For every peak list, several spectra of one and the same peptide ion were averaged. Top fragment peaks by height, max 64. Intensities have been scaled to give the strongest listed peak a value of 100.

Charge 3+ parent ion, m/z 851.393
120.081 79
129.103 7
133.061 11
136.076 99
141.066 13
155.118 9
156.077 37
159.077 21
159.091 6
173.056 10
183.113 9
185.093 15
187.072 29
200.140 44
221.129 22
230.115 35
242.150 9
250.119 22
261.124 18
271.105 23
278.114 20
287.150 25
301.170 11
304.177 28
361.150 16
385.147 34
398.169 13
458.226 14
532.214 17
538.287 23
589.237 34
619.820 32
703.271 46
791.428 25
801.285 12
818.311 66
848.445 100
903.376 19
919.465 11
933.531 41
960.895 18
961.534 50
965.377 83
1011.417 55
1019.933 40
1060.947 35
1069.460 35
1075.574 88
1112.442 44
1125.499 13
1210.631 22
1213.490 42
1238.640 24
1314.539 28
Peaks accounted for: 120.081 imm(F); 136.076 imm(Y); 156.077 y1; 242.150 AGI internal; 250.119 NY-CO internal; 261.124 PY internal; 271.105 y2; 278.114 NY internal; 287.150 b2-NH3; 304.177 b2; 385.147 y3; 532.214 y4; 538.287 b10(2+); 589.237 y5; 619.820 b11(2+); 703.271 y6; 791.428 b7; 801.285 y7-NH3; 818.311 y7; 848.445 b8; 933.531 a9; 961.534 b9; 965.377 y8; 1075.574 b10; 1112.442 y9; 1210.631 a11; 1213.490 y10; 1238.640 b11; 1314.539 y11
Putative peptide: FRPYVGAGINYTTFFDNGFNDH, 0.99
Modified residues: none
Formula: C119H158N30O34
Calculated mass: 2551.1557 Da
Share of listed intensity explained: 70%
Backbone bonds with an ion: 16 of 21
Protein match: Outer membrane protein W (ompW, P0A915)
Location: 117-138
Organism: Escherichia coli

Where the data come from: Sample from Escherichia coli. Peptides were fragmented with HCD.